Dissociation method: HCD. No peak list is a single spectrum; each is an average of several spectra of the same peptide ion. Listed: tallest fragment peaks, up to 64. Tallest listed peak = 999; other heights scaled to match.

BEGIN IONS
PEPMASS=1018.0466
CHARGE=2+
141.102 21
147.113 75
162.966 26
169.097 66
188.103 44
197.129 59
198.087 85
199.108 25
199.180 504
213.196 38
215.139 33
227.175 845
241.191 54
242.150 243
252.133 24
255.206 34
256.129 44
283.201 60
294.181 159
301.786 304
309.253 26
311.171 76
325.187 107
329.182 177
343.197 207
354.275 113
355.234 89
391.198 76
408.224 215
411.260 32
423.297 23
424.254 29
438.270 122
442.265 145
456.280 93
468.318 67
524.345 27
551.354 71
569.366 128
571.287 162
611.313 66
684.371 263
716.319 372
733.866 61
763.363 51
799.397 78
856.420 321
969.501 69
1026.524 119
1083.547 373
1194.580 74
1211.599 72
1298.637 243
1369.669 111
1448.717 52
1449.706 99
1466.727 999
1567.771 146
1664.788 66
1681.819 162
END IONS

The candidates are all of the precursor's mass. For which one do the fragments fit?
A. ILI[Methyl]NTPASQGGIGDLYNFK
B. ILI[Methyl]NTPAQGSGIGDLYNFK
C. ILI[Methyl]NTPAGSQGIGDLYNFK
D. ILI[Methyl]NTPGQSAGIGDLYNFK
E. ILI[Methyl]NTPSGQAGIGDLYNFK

A fits best.

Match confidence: 0.99
Marked peaks: 141.102 is internal PA-CO | 147.113 is y1 | 169.097 is internal PA | 199.108 is internal TP | 199.180 is a2 | 213.196 is internal LI[Methyl]-CO | 227.175 is b2 | 241.191 is internal LI[Methyl] | 242.150 is internal I[Methyl]N | 256.129 is internal PAS | 294.181 is y2 | 325.187 is internal I[Methyl]NT-H2O | 343.197 is internal I[Methyl]NT | 354.275 is b3 | 355.234 is internal LI[Methyl]N | 391.198 is y3-NH3 | 408.224 is y3 | 456.280 is internal LI[Methyl]NT | 468.318 is b4 | 551.354 is b5-H2O | 569.366 is b5 | 571.287 is y4 | 684.371 is y5 | 733.866 is y14 2+ | 799.397 is y6 | 856.420 is y7 | 969.501 is y8 | 1026.524 is y9 | 1083.547 is y10 | 1194.580 is y11-NH3 | 1211.599 is y11 | 1298.637 is y12 | 1369.669 is y13 | 1448.717 is y14-H2O | 1449.706 is y14-NH3 | 1466.727 is y14 | 1567.771 is y15 | 1664.788 is y16-NH3 | 1681.819 is y16